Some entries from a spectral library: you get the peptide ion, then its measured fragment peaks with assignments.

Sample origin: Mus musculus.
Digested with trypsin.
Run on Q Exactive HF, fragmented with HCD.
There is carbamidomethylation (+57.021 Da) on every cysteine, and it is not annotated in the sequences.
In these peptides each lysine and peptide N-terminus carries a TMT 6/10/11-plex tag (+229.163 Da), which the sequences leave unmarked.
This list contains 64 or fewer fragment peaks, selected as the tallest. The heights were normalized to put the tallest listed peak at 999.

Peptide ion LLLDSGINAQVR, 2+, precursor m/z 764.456
136.076	32	?
158.092	205	y1-NH3
173.150	25	?
174.058	24	?
175.119	432	y1
176.160	25	?
186.088	65	int NA
186.153	27	?
188.160	79	?
201.098	66	?
228.134	20	int IN
230.170	999	whole tag
230.177	53	?
245.077	22	?
248.181	89	?
257.161	23	y2-NH3
274.187	26	y2
288.101	37	?
299.172	21	int INA
301.428	236	?
314.146	30	int NAQ
315.259	241	a1
323.909	21	?
329.238	29	?
343.254	402	b1
359.212	27	?
363.830	78	?
367.209	22	?
368.194	20	?
372.564	21	?
402.247	20	y3
428.344	36	a2
436.767	21	?
443.225	23	?
456.338	205	b2
486.255	27	?
512.731	25	?
530.742	169	?
548.751	100	?
569.423	72	b3
570.299	38	y5-NH3
586.451	20	?
621.307	30	?
684.451	138	b4
726.157	73	?
750.351	35	?
771.479	32	b5
828.503	152	b6
844.464	427	y8
864.440	23	?
911.566	20	?
941.586	73	b7
959.487	40	y9
992.475	102	?
1055.629	76	b8
1072.574	84	y10
1093.597	19	?
1185.655	96	y11
1241.621	19	?
1299.743	21	?
1355.762	30	?
1369.781	34	?
1370.782	119	?
1372.783	97	?
Assignment confidence: 99%

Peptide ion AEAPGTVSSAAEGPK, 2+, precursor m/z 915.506
138.055	35	?
175.119	21	?
175.157	31	?
188.160	94	?
229.167	26	?
230.170	811	whole tag
230.176	56	?
246.165	22	?
248.181	171	?
256.129	42	int PGT
273.212	133	a1
301.207	270	b1
301.425	397	?
327.203	33	?
337.187	25	?
354.214	21	?
355.198	30	int PGTV
374.224	23	?
376.275	152	y1
402.254	282	a2
407.757	21	?
424.219	27	?
429.247	21	?
430.250	999	b2
442.230	29	int PGTVS
473.292	211	a3
473.328	297	y2
501.287	489	b3
530.350	437	y3
598.341	35	b4
641.383	58	y4-H2O
653.326	21	?
655.362	37	b5
659.394	155	y4
712.383	32	?
728.417	57	a6
729.986	45	?
730.022	59	?
730.429	116	y5
738.401	27	b6-H2O
756.409	89	b6
780.379	21	?
817.387	26	?
827.486	31	a7
836.378	139	?
855.478	110	b7
888.495	27	y7
940.587	22	?
975.532	101	y8
1005.236	20	?
1011.530	31	b9-H2O
1021.321	23	?
1074.600	31	y9
1100.573	32	b10
1171.615	30	b11
1173.591	28	?
1300.653	35	b12
1306.448	23	?
1329.720	99	y12
1357.673	23	b13
1400.754	21	y13
1431.813	21	?
1672.868	26	?
1820.895	26	?
Assignment confidence: 99%